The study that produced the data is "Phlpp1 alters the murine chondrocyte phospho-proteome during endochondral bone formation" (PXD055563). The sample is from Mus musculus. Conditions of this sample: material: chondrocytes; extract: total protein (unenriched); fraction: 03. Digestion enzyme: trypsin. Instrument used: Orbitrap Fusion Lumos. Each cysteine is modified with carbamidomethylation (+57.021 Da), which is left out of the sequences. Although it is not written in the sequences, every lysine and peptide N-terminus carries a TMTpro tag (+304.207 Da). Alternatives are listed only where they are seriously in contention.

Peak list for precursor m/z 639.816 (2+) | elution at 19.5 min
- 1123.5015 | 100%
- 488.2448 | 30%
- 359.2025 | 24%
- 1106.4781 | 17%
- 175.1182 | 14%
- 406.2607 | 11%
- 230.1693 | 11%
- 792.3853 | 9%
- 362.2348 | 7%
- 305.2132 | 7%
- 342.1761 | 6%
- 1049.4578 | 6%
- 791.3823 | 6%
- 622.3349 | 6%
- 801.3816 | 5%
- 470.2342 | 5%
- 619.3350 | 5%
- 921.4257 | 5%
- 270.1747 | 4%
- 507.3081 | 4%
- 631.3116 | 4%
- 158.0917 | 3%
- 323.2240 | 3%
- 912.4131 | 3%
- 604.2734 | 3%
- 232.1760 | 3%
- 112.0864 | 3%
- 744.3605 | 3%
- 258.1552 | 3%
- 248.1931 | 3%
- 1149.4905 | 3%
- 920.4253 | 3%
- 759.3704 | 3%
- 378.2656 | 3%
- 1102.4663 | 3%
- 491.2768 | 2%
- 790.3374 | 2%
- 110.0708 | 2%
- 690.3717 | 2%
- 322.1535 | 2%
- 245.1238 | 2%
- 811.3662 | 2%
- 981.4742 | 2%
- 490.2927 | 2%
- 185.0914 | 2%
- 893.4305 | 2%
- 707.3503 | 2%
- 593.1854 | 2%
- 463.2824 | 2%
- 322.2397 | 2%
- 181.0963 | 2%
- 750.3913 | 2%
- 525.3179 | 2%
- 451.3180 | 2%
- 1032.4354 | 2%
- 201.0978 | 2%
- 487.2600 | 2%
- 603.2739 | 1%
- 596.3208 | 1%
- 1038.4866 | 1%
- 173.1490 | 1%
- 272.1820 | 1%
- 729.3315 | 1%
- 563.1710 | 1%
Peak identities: 175.1182 is y1 +R | 359.2025 is y3 +PS | 488.2448 is y4 +E | 603.2739 is y5 +D | 362.2348 is b1 +G | 490.2927 is b2 +Q | 791.3823 is b5 +GED | 920.4253 is b6 +E | 158.0917 is y1-NH3 | 245.1238 is y2-NH3 | 342.1761 is y3-NH3 | 470.2342 is y4-H2O | 112.0864 is imm(R-NH3) | 305.2132 is cleaved tag
First choice: GQGEDEPSR
Confidence: 99%
Modifications: only the fixed ones
Monoisotopic mass: 1277.6172 Da
Cleavages seen: 6 of 8
Protein match: RCC1 domain-containing protein 1 (Rccd1, Q8BTU7)
Location: 122-130
Protein's organism: Mus musculus